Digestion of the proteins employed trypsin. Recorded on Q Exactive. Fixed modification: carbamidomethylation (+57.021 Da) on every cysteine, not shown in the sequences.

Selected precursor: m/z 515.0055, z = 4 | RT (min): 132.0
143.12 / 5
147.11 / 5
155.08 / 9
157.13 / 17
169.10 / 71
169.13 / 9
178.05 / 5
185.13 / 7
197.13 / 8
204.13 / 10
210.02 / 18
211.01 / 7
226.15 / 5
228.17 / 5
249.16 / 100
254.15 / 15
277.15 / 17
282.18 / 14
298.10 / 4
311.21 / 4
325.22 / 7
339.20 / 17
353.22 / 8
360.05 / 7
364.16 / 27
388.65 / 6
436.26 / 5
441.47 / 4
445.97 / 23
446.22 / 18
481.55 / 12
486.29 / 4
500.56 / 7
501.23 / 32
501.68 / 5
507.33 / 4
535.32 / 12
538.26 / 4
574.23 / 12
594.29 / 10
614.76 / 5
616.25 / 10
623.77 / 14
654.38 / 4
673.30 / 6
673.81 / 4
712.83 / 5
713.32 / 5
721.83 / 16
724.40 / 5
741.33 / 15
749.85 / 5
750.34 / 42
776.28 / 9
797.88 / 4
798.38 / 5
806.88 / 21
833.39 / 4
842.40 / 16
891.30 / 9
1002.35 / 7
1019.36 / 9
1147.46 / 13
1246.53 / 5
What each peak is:
- y1, 147.11
- internal GP, 155.08
- internal AI-28, 157.13
- internal PA, 169.10
- internal PV-28, 169.13
- internal AI, 185.13
- internal PV, 197.13
- y2, 204.13
- internal VK, 228.17
- a2, 249.16
- internal GPV, 254.15
- b2, 277.15
- internal LPA, 282.18
- internal HC, 298.10
- internal PAIG, 339.20
- internal GPVV, 353.22
- y3, 364.16
- y6(2+), 388.65
- internal PAIGP, 436.26
- y16(4+), 445.97
- y16(4+)+i, 446.22
- y12(3+), 481.55
- y13(3+), 500.56
- y4, 501.23
- y8-17(2+), 501.68
- internal PAIGPV, 535.32
- y14(3+), 538.26
- y9(2+), 574.23
- y16(3+), 594.29
- y10-18(2+), 614.76
- y5, 616.25
- y10(2+), 623.77
- y11(2+), 673.30
- y12-18(2+), 712.83
- y12-17(2+), 713.32
- y12(2+), 721.83
- y13-18(2+), 741.33
- y13(2+), 750.34
- y6, 776.28
- y14-18(2+), 797.88
- y14-17(2+), 798.38
- y14(2+), 806.88
- y15-18(2+), 833.39
- y15(2+), 842.40
- y7, 891.30
- y8-17, 1002.35
- y8, 1019.36
- y9, 1147.46
- y10, 1246.53
Assignment: YLPAIGPVVKQDCN[Deamidated]HCGK 0.99
Modified residues: deamidation on N14 | Elemental formula: C89H141N25O27S2 | Bond coverage: 16 of 17 | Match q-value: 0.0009